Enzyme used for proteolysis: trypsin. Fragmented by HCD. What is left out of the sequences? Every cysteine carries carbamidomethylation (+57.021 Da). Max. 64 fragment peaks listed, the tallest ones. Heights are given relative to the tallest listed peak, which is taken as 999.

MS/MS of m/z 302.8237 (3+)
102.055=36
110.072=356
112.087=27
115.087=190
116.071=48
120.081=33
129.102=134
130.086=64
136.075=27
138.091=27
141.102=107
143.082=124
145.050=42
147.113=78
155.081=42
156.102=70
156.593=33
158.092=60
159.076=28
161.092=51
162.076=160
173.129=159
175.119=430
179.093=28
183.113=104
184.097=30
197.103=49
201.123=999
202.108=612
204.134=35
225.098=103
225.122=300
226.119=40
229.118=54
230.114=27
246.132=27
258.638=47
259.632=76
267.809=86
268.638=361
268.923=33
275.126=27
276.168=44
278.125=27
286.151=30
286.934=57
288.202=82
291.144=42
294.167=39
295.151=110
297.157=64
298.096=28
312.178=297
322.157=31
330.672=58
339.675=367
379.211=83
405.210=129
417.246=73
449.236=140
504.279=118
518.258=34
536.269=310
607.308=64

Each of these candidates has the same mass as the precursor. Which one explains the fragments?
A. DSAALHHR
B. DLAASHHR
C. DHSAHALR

B
Compare the matched b and y ions: 5 for A, 10 for B and 2 for C.

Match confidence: 99%
Fragment matches:
175.12: y(1)
312.18: y(2)
156.59: y(2) 2+
449.24: y(3)
225.12: y(3) 2+
536.27: y(4)
268.64: y(4) 2+
607.31: y(5)
339.68: y(6) 2+
229.12: b(2)
158.09: y(1)-NH3
294.17: y(2)-H2O
295.15: y(2)-NH3
518.26: y(4)-H2O
259.63: y(4)-H2O 2+
330.67: y(6)-H2O 2+
201.12: a(2)
115.09: int. AA-CO
143.08: int. AA
159.08: int. AS
197.10: int. SH-CO
225.10: int. SH
230.11: int. AAS
275.13: int. HH
110.07: immonium H
112.09: immonium R-NH3